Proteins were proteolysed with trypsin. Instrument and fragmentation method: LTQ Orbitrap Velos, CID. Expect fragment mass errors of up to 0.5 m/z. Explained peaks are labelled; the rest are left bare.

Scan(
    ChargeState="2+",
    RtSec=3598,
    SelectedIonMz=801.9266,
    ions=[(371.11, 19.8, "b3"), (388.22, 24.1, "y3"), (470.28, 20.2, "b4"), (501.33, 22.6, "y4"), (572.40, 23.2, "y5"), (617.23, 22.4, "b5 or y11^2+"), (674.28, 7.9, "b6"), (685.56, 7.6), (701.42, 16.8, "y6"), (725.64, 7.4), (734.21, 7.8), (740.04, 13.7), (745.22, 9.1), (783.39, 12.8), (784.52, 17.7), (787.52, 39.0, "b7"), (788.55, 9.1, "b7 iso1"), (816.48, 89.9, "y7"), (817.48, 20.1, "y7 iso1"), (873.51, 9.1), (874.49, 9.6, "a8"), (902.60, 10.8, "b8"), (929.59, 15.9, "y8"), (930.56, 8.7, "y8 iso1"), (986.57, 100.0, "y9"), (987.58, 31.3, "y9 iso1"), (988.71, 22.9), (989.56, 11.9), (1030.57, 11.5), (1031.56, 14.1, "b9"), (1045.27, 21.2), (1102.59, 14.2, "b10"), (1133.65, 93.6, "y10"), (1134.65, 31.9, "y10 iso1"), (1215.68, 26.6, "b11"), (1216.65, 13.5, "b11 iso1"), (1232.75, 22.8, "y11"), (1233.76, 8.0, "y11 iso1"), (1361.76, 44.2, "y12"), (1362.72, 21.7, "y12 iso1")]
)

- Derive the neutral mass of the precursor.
  1601.839 Da, found by subtracting 1.00728 from the m/z and multiplying the difference by 2.

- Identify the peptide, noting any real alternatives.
  IQEVFGIDEAINVR
Assignment confidence: confident